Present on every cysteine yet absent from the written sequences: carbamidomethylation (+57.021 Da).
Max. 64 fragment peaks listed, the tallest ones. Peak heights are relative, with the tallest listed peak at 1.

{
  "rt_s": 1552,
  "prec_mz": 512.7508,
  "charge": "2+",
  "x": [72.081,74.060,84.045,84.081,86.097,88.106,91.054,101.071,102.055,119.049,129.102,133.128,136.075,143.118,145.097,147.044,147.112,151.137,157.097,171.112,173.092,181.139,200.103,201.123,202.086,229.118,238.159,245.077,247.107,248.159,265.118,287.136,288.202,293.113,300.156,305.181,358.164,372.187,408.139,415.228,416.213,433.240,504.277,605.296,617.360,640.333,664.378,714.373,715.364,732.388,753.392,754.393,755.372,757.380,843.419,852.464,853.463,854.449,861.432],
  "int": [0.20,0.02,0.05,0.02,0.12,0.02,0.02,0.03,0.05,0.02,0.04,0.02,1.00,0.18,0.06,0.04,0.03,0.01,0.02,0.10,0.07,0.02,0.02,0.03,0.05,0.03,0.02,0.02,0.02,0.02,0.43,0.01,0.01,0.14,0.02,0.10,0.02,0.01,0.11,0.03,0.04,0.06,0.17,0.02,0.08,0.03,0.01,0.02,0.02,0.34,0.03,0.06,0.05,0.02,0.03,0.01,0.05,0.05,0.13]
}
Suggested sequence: YEDIAQGTK
Posterior probability: 0.99
Mass error: -0.2 ppm
Organism: Homo sapiens
Precursor neutral mass: 1023.487 Da
Explained peaks:
74.060: Imm-T
84.045: Imm-E-H2O
84.081: Imm-K-NH3
86.097: Imm-L/I
101.071: Imm-Q
102.055: Imm-E
129.102: y(1)-H2O+
136.075: Imm-Y
147.112: y(1)+
200.103: internal AQ
201.123: internal DI-CO
229.118: internal DI
245.077: internal ED
248.159: y(2)+
265.118: a(2)+
287.136: internal QGT
293.113: b(2)+
300.156: internal DIA
305.181: y(3)+
408.139: b(3)+
415.228: y(4)-H2O+
416.213: y(4)-NH3+
433.240: y(4)+
504.277: y(5)+
617.360: y(6)+
714.373: y(7)-H2O+
715.364: y(7)-NH3+
732.388: y(7)+
843.419: y(8)-H2O+
861.432: y(8)+

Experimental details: organism=Homo sapiens. The sample: strain: HCA2-hTert; material: primary fibroblasts; genotype: ATG5 knockout; treatment: heavy SILAC labeling (13C6 Arg, 13C6 Lys); time: 4 days of labeling; medium: SILAC MEM with 15% dialyzed FBS; setting: confluent quiescent culture; fraction: 1. Which fragmentation method? HCD.